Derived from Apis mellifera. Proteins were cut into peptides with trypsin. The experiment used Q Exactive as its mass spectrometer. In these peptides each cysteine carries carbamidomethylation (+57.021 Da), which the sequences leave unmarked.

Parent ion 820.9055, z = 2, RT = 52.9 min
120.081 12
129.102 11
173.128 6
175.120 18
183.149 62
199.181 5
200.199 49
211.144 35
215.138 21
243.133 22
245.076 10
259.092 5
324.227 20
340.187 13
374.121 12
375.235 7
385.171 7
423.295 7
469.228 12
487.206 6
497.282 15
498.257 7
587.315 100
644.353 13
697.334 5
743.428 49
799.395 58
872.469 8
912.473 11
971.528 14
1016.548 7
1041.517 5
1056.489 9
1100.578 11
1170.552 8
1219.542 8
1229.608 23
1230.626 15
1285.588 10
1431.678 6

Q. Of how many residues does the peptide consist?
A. 14 residues.

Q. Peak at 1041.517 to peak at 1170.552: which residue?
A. With a residue mass of 129.043, glutamate (E) matches the gap of 129.035.

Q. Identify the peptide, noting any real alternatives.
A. ELIDEELPDPDTVR, secure, 99%

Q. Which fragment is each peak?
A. y5 587.315 | y7 799.395 | b2 243.133 | a2 215.138 | y1 175.120 | internal ELP 340.187 | internal EELP 469.228 | internal DEE 374.121 | y8 912.473 | y11 1285.588 | y10 1170.552 | y3 375.235 | internal IDEE 487.206 | y9 1041.517

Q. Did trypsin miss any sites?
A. None present.

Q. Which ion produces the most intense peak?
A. The signal at m/z 587.315 is annotated y5: the last 5 residues (PDTVR), charge 1+.